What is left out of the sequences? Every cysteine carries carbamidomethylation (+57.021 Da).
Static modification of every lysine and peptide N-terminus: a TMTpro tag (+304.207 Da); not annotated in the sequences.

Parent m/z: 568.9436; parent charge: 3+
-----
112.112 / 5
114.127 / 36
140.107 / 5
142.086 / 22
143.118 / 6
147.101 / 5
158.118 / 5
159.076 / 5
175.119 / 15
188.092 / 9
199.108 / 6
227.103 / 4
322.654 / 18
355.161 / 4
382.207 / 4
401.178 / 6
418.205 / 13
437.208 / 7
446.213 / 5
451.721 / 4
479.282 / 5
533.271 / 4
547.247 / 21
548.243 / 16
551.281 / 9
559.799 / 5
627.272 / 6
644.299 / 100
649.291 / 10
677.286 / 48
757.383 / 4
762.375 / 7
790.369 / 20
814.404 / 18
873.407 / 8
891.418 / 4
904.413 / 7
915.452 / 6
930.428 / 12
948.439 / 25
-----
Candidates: {"Y(ph)ELTGLPEQDR": "99%"}
Precursor mass error: -0.1 ppm | Explained intensity: 73% | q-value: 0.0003 | Residues whose order the peaks leave open: Q9-D10
Annotation: 159.08 int(TG), 175.12 y1, 199.11 int(PE-28), 227.10 int(PE), 322.65 y5^2+, 355.16 int(PEQ), 401.18 y3-17, 418.21 y3, 547.25 y4, 548.24 b1, 627.27 y5-17, 644.30 y5, 649.29 a2, 677.29 b2, 757.38 y6, 762.38 a3, 790.37 b3, 814.40 y7, 873.41 b4-18, 891.42 b4, 915.45 y8, 930.43 b5-18, 948.44 b5

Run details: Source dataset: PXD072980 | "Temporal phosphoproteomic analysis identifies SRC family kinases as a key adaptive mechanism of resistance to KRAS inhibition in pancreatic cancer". Derived from Homo sapiens. Sample details: strain: SW1990; material: pancreatic cancer cells. Digestion protease: trypsin. Note that the data were acquired on Orbitrap Exploris 480 with HCD fragmentation.